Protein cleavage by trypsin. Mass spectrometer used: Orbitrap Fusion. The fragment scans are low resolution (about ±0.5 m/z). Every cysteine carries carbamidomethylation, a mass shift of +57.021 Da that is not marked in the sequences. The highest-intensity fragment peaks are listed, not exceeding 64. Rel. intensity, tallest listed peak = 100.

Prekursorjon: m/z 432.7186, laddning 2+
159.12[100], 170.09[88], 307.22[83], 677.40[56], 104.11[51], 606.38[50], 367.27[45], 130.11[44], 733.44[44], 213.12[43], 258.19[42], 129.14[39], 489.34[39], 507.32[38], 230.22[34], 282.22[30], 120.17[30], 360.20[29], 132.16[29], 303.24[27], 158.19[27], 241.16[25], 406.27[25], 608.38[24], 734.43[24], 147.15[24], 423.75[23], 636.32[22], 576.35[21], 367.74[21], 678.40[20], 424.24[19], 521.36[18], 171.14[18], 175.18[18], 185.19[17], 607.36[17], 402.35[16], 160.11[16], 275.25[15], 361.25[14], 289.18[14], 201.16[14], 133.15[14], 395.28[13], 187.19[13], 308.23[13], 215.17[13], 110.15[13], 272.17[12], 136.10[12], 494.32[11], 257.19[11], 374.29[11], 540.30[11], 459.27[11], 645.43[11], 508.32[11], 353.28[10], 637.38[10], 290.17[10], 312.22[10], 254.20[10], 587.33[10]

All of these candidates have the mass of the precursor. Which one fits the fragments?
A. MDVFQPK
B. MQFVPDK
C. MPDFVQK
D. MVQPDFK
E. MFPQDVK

Final answer: C, MPDFVQK. Matched b and y ions per candidate: 3 for A, 4 for B, 7 for C, 3 for D and 5 for E.

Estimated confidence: 99%
Fragment assignments:
mz,ion
147.15,y1
275.25,y2
374.29,y3
521.36,y4
636.32,y5
733.44,y6
367.27,y6^2
129.14,y1-18
257.19,y2-18
201.16,a2
423.75,precursor-18^2
120.17,imm(F)
637.38,y5 iso1
734.43,y6 iso1